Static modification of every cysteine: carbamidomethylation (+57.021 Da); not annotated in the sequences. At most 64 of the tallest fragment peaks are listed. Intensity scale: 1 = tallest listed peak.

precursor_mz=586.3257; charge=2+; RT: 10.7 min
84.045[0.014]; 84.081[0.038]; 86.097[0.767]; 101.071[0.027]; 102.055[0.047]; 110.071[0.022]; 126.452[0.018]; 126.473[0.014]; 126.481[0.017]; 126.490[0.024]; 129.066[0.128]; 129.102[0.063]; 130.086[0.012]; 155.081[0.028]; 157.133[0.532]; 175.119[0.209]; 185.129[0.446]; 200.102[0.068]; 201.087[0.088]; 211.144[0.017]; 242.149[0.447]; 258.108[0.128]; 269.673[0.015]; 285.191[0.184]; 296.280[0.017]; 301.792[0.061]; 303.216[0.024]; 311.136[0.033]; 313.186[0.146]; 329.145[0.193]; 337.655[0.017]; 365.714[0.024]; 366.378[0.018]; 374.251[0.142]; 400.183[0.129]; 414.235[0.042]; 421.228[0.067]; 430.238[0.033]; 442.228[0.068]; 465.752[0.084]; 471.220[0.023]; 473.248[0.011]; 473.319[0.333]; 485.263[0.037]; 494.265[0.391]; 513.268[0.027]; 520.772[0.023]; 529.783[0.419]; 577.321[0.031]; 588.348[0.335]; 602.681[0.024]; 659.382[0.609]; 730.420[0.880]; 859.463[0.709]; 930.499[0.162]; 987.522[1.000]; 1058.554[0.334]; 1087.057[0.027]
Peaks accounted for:
- 84.045: imm. E-H2O
- 84.081: imm. K-NH3
- 86.097: imm. L/I
- 101.071: int. AG-CO
- 102.055: imm. E
- 129.066: int. AG
- 157.133: a2+
- 175.119: y1+
- 185.129: b2+
- 200.102: int. AGA
- 201.087: int. AE
- 242.149: b3+
- 258.108: int. GAE
- 285.191: a4+
- 303.216: y2+
- 313.186: b4+
- 329.145: int. AGAE
- 365.714: y7++
- 374.251: y3+
- 414.235: a5+
- 421.228: y8-H2O++
- 430.238: y8++
- 442.228: b5+
- 465.752: y9++
- 473.319: y4+
- 485.263: y10-H2O++
- 494.265: y10++
- 513.268: b6+
- 520.772: y11-H2O++
- 529.783: y11++
- 577.321: parent-H2O++
- 588.348: y5+
- 659.382: y6+
- 730.420: y7+
- 859.463: y8+
- 930.499: y9+
- 987.522: y10+
- 1058.554: y11+
Assignment: IAGAEAADVAKR
Conf.: almost certain
Not ruled out: nothing close
Modifications: none; Chemical formula: C49H86N16O17; Theoretical neutral mass: 1170.6357 Da; Intensity explained: 94%; Cleavages seen: 11 of 11; Protein: Fumarate reductase (SMACR_07424, A0A8S8ZMB7); Organism: Sordaria macrospora; Observed mass: 1170.637 Da; Order taken from the database: none

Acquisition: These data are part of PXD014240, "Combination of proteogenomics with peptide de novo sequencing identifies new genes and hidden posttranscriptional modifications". The sample was sourced from Sordaria macrospora. Protein cleavage by trypsin.